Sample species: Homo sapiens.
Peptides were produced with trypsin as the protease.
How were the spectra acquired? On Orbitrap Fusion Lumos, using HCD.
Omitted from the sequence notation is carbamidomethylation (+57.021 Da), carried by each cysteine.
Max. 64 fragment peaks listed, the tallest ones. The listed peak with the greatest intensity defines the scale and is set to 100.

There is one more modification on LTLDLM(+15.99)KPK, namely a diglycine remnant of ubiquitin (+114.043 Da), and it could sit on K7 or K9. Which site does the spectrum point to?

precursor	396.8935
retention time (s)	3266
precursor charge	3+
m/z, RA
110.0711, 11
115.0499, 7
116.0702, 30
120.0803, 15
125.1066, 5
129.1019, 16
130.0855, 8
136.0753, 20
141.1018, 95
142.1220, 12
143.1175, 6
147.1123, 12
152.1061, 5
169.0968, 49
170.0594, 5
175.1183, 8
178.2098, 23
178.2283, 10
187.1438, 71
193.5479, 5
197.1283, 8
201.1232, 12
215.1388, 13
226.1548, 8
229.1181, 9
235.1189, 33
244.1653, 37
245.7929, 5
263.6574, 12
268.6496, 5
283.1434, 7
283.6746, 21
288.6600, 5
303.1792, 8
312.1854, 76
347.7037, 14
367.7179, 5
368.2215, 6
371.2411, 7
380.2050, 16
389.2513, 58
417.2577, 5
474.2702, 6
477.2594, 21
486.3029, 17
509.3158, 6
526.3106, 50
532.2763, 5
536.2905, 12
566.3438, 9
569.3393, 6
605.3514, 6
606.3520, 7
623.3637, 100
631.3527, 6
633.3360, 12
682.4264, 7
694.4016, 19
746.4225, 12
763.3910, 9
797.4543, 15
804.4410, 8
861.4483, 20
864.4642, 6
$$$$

The answer is K7, corresponding to LTLDLM(+15.99)K(+114.04)PK. The assignment to K7 agrees with y1 at 147.1123 and y2 at 244.1653, while the assignment to K9 does not.

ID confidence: 0.99
Interpreted peaks:
mz,ion
129.10,y1-H2O
130.09,y1-NH3
147.11,y1
187.14,a2
197.13,b2-H2O
215.14,b2
226.15,y2-H2O
244.17,y2
486.30,y3
569.34,y4-CH4SO
633.34,y4
682.43,y5-CH4SO
746.42,y5
797.45,y6-CH4SO
861.45,y6